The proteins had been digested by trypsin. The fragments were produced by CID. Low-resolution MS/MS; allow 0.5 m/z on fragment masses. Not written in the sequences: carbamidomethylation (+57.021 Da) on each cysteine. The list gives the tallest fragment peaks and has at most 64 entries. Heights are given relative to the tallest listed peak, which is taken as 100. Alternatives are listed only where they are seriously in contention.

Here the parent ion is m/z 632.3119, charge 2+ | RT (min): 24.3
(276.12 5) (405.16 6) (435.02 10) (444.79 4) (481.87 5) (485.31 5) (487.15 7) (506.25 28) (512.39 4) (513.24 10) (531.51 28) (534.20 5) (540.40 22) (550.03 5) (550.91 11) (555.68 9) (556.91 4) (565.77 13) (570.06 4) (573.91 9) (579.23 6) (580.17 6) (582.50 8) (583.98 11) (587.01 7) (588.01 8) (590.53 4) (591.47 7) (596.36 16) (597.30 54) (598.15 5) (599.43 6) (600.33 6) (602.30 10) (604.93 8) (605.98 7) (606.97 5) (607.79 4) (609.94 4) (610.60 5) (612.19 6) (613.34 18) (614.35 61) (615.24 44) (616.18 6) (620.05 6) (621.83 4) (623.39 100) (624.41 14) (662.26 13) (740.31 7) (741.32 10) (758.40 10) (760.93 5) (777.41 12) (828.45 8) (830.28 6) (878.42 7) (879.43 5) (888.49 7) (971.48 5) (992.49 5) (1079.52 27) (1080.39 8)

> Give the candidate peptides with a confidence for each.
{"AISNTDGVTETR": "99%"}

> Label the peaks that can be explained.
276.12  y2 +TR
405.16  y3 +E
506.25  y4 +T
662.26  y6 +GV
777.41  y7 +D
878.42  y8 +T
992.49  y9 +N
1079.52  y10 +S
540.40  y10++
602.30  b6
758.40  b8 +GV
531.51  y10-H2O++
740.31  b8-H2O
741.32  b8-NH3
971.48  b10-NH3
623.39  prec-H2O++
879.43  y8 iso1
1080.39  y10 iso1

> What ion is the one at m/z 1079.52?
The signal at m/z 1079.52 corresponds to y10, namely the last 10 residues (SNTDGVTETR), charge 1+.

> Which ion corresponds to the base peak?
The m/z 623.39 peak is prec-H2O++, meaning the whole peptide after loss of water.

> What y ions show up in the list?
y2, y3, y4, y6, y7, y8, y9 and y10.